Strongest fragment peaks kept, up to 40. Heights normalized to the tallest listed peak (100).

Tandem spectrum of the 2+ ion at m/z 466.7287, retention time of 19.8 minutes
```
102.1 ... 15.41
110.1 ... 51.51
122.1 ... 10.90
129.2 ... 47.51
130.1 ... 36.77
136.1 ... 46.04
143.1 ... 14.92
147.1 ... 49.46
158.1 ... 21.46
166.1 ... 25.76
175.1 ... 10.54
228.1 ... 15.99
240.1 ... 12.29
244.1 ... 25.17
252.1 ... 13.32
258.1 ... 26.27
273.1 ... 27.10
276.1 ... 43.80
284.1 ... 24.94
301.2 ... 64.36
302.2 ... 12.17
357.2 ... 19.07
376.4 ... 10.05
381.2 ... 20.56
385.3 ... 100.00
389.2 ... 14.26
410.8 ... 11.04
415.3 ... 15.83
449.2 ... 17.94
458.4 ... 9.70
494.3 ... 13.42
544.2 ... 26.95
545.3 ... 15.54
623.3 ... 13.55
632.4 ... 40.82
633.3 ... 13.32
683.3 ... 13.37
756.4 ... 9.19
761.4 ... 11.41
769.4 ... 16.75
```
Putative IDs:
- YHNEIEK (99%)
Modified residues: none
Chemical formula: C41H61N11O14
Error: +3.1 ppm
Matched intensity: 52%
Backbone bonds with an ion: 6 of 6
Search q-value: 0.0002
Precursor neutral mass: 931.443 Da
Residues the ladder does not order: none
Assignments:
```
102.1 ... 15.41 = unassigned
110.1 ... 51.51 = imm. H
122.1 ... 10.90 = unassigned
129.2 ... 47.51 = y1-H2O
130.1 ... 36.77 = unassigned
136.1 ... 46.04 = unassigned
143.1 ... 14.92 = unassigned
147.1 ... 49.46 = y1
158.1 ... 21.46 = unassigned
166.1 ... 25.76 = unassigned
175.1 ... 10.54 = unassigned
228.1 ... 15.99 = unassigned
240.1 ... 12.29 = unassigned
244.1 ... 25.17 = unassigned
252.1 ... 13.32 = unassigned
258.1 ... 26.27 = unassigned
273.1 ... 27.10 = a2
276.1 ... 43.80 = y2
284.1 ... 24.94 = unassigned
301.2 ... 64.36 = b2
302.2 ... 12.17 = unassigned
357.2 ... 19.07 = unassigned
376.4 ... 10.05 = unassigned
381.2 ... 20.56 = unassigned
385.3 ... 100.00 = y6++
389.2 ... 14.26 = y3
410.8 ... 11.04 = unassigned
415.3 ... 15.83 = b3
449.2 ... 17.94 = unassigned
458.4 ... 9.70 = unassigned
494.3 ... 13.42 = unassigned
544.2 ... 26.95 = b4
545.3 ... 15.54 = unassigned
623.3 ... 13.55 = unassigned
632.4 ... 40.82 = y5
633.3 ... 13.32 = y5 iso1
683.3 ... 13.37 = unassigned
756.4 ... 9.19 = unassigned
761.4 ... 11.41 = unassigned
769.4 ... 16.75 = y6
```

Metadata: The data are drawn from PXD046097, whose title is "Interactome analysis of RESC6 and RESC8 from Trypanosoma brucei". The sample comes from Trypanosoma brucei. Experimental condition: strain: procyclic form 29-13; material: mitochondrial extract; extract: streptavidin pulldown of biotinylated proteins; genotype: RESC6-TurboID, RESC14 RNAi. Protein cleavage by trypsin. Fragmentation by HCD; spectra measured on Orbitrap Fusion Lumos. MS2 resolution: low (0.5 m/z tolerance).